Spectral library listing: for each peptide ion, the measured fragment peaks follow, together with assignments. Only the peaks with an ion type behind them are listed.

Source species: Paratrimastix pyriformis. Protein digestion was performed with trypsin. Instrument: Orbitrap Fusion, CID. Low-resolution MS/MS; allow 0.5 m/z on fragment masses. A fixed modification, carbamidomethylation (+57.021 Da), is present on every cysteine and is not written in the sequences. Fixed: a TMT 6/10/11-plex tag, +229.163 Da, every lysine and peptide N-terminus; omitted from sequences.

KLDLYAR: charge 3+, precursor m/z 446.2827
<pre>
158.12;4 y1-NH3
175.17;10 y1
229.16;3 y2-NH3
294.32;7 b1^2+
350.77;5 b2^2+
408.43;100 b3^2+
440.46;8 precursor-H2O^3+
464.86;18 b4^2+
522.28;41 y4
523.42;5 y4 13C
546.37;45 b5^2+
581.96;51 b6^2+
637.18;5 y5
750.56;4 y6
</pre>
Certainty: 0.99

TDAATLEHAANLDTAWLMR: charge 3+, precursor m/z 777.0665
<pre>
446.26;13 b2
561.40;10 b9-H2O^2+
570.51;100 b9^2+
588.31;11 b4
605.99;91 b10^2+
663.05;65 b11^2+
689.32;15 b5
700.11;41 y12^2+
719.75;66 b12^2+
768.23;11 b13-H2O^2+
802.58;16 b6
892.45;33 y7
893.54;21 y7 13C
931.48;75 b7
932.49;41 b7 13C
942.84;21 y17^2+
956.20;18 b16^2+
1005.56;21 y8
1006.65;12 y8 13C
1012.81;15 b17^2+
1078.51;10 b18^2+
1119.71;39 y9
1120.70;26 y9 13C
1190.71;49 y10
1261.77;28 y11
1262.83;25 y11 13C
</pre>
Certainty: 0.99

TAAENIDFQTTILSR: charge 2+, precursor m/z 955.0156
<pre>
374.30;13 a2
402.30;17 b2
602.31;32 b4
716.28;33 b5
717.41;13 b5 13C
829.38;28 b6
944.53;100 b7
946.04;96 precursor-H2O^2+
965.55;75 y8
1080.56;42 y9
1091.68;18 b8
1193.90;16 y10
1307.77;37 y11
1507.82;23 y13
1578.99;24 y14
</pre>
Certainty: 0.99

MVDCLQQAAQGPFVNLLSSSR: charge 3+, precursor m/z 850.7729
<pre>
436.25;28 y4
488.78;20 b6^2+
560.34;22 y10^2+
579.88;12 y11-H2O^2+
588.95;61 y11^2+
623.95;61 b9^2+
653.02;22 y12^2+
687.91;18 b10^2+
688.73;19 y13^2+
716.22;100 b11^2+
724.13;14 y14^2+
735.41;22 b4
776.39;36 y7
777.42;14 y7 13C
829.59;13 b13-H2O^2+
838.76;11 b13^2+
875.60;12 y8
888.19;30 b14^2+
976.48;22 b6
1104.50;16 b7
1105.62;13 b7 13C
1119.67;57 y10
1120.69;45 y10 13C
1175.63;17 b8
1176.72;70 y11
1177.75;50 y11 13C
1304.87;28 y12
1305.76;15 y12 13C
1375.79;20 y13
</pre>
Certainty: 0.99